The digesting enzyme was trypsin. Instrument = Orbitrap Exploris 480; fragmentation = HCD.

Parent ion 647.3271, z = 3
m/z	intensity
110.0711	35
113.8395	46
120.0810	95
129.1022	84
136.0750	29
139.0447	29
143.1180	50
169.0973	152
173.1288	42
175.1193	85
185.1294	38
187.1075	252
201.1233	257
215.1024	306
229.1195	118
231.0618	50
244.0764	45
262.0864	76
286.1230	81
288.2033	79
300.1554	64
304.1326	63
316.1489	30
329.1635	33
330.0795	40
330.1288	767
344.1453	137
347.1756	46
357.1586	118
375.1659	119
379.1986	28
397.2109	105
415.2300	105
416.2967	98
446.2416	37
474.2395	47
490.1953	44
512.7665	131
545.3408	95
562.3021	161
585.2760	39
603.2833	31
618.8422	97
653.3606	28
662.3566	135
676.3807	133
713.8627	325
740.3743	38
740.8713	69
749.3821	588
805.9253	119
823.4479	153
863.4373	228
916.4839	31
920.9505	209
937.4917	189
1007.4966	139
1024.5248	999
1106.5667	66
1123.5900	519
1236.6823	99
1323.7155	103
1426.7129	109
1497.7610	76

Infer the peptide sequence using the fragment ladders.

Precursor: m/z 647.3271; charge: 3+; neutral mass: 1938.959 Da.

y series, reading in from the C-terminus, initial value water plus a proton (19.018):
y1 175.1193: +156.1015 = R
y2 288.2033: +113.0840 = L/I
y3 416.2967: +128.0934 = K
y4 545.3408: +129.0441 = E
y5 676.3807: +131.0399 = M
y6 823.4479: +147.0672 = F
y7 937.4917: +114.0438 = N
y8 1024.5248: +87.0331 = S
y9 1123.5900: +99.0652 = V
y10 1236.6823: +113.0923 = L/I
y11 1323.7155: +87.0332 = S
y12 1426.7129: +102.9974 = C
y13 1497.7610: +71.0481 = A
From the last y ion to the whole peptide (MH+): 442.21 = a gap, not read here

The b ladder begins at 1.007 (a proton) and is read from the N-terminus:
b2 215.1024: +214.0951 = tentatively D + V, order unknown
b3 330.1288: +115.0264 = D

b 330.1288 plus y 1497.7610 differs from the neutral mass plus two protons by 113.08 = L/I

Reading, N- to C-terminus: <214.0951>DLACSLVSNFMEKLR (unresolved stretches are given as masses). Each L may be isoleucine.

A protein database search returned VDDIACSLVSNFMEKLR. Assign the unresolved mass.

Gap 214.0951 -> VD (214.095)
Peptide mass: 1938.954 Da (calculated).

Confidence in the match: firm
Peak labels: y8 1024.5248, b3 330.1288, y13++ 749.3821, y9 1123.5900, y12++ 713.8627, b2 215.1024, int SL 201.1233, a2 187.1075, y15++ 863.4373, y16++ 920.9505, y7 937.4917, y9++ 562.3021, y6 823.4479, y8-NH3 1007.4966, int DDI 344.1453, y11++ 662.3566, y5 676.3807, y8++ 512.7665, y14++ 805.9253, int DI 229.1195, y12 1426.7129, y11 1323.7155, y10 1236.6823, y3 416.2967, y10++ 618.8422, F immonium 120.0810, y4 545.3408, y1 175.1193, int CSL-H2O 286.1230, y2 288.2033, y13 1497.7610, int ACS 262.0864, y13-NH3++ 740.8713, y9-NH3 1106.5667, int DIA 300.1554, int CSL 304.1326, int DD 231.0618, int ACS-H2O 244.0764, int SL-CO 173.1288, y13-H2O++ 740.3743, int IA 185.1294, y11-H2O++ 653.3606